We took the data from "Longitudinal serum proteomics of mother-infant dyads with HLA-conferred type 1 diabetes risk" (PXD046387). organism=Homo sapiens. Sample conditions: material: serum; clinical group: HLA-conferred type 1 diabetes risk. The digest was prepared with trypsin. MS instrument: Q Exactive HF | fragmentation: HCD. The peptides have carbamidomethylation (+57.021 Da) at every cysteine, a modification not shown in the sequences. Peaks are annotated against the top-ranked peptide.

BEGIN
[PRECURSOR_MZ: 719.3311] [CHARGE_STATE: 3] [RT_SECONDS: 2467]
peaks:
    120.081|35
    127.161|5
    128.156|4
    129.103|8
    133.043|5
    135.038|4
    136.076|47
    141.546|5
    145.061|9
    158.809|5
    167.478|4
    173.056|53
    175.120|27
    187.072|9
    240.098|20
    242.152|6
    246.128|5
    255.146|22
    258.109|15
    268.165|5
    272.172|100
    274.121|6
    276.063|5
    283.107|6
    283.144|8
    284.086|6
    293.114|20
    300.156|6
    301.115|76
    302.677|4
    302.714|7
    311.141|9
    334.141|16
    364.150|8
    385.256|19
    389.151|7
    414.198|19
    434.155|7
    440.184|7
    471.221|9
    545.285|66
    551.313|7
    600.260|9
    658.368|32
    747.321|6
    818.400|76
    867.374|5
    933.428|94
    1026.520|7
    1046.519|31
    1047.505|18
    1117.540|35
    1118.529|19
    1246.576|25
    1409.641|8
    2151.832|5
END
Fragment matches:
272.172 y2
933.428 y7
301.115 b2
818.400 y6
545.285 y4
173.056 b1
136.076 immonium Y
120.081 immonium F
1117.540 y9
658.368 y5
1046.519 y8
175.120 y1
1246.576 y10
255.146 y2-17
293.114 internal YE
385.256 y3
414.198 b3
334.141 internal GEF
471.221 b4
187.072 internal GE
311.141 internal FY
145.061 a1
600.260 b5
364.150 internal YEA
283.144 internal FY-28
1409.641 y11
440.184 internal EFY
434.155 internal CLC
389.151 internal LDC
284.086 b2-17
274.121 internal CL
300.156 internal LGE
283.107 b2-18
242.152 internal QL
747.321 b6
246.128 internal CL-28
133.043 immonium C(cam)
276.063 internal DC
ID: [+43.0058]-EQLGEFYEALDCLCIPR
ID confidence: 0.90
Formula: C93H142N24O31S2; Calculated mass: 2154.9714 Da; Mass error: +0.0 ppm; Backbone bonds with an ion: 16 of 16; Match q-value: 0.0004; Organism: Homo sapiens